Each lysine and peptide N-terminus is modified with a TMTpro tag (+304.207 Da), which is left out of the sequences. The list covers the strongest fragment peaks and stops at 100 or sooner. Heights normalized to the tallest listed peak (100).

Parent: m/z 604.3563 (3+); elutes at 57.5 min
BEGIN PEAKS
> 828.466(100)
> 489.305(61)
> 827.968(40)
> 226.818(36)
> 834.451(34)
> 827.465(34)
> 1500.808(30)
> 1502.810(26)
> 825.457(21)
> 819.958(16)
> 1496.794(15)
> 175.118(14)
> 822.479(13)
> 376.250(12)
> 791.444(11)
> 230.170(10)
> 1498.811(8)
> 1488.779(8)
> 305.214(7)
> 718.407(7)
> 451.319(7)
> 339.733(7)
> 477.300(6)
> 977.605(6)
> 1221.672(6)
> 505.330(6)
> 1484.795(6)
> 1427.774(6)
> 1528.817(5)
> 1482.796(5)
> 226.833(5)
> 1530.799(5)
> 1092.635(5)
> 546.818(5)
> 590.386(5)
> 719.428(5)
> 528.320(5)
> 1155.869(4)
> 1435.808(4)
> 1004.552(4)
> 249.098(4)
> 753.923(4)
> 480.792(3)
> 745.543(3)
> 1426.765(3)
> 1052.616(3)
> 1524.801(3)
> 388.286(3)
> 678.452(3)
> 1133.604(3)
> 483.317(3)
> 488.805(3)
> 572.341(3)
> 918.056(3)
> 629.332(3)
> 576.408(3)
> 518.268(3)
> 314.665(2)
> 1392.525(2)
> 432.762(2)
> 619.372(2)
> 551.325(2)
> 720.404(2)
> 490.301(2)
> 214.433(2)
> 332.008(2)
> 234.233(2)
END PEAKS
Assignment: ATLEDLGQ[Deamidated]AKR
Posterior probability: 0.99
Modified residues: deamidation on Q8
Precursor mass error: +1.4 ppm
Intensity explained: 29%
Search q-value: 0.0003
Measured neutral mass: 1810.047 Da
Order taken from the database: A9-K10
Ions assigned: 175.118: y1, 678.452: y3, 339.733: y3(2+), 432.762: y5(2+), 977.605: y6, 489.305: y6(2+), 1092.635: y7, 546.818: y7(2+), 1221.672: y8, 1435.808: y10, 718.407: y10(2+), 376.250: b1, 477.300: b2, 590.386: b3, 719.428: b4, 834.451: b5, 1004.552: b7, 1133.604: b8, 480.792: y6-NH3(2+), 305.214: intact tag

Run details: The peptides result from digestion with trypsin. Run on Orbitrap Fusion Lumos.